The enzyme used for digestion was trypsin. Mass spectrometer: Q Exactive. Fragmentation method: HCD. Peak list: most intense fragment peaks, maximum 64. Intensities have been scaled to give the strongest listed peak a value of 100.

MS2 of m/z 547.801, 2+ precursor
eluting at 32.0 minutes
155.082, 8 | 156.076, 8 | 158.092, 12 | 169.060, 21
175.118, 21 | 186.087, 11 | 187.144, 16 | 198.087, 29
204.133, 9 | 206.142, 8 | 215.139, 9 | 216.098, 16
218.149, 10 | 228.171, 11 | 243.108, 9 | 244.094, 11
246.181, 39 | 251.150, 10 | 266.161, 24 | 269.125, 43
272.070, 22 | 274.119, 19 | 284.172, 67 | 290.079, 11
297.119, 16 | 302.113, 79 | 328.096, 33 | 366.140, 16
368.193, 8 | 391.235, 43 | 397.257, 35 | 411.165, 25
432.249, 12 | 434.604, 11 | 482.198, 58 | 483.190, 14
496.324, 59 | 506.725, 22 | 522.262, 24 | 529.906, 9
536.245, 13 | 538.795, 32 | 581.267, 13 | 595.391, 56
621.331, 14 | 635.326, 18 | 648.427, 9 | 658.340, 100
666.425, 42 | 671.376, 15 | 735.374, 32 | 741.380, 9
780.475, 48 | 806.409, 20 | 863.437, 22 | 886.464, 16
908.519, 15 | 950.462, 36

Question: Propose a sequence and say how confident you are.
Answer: EGGANAVVLHK
How sure: confident, 99%

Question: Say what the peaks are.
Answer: 169.060: b2-H2O, 186.087: internal GGA, 216.098: a3, 243.108: internal GAN, 244.094: b3, 266.161: y2-H2O, 284.172: y2, 297.119: b4-H2O, 397.257: y3, 411.165: b5-H2O, 482.198: b6-H2O, 483.190: b6-NH3, 496.324: y4, 538.795: precursor-H2O(2+), 581.267: b7-H2O, 595.391: y5, 666.425: y6, 780.475: y7, 908.519: y9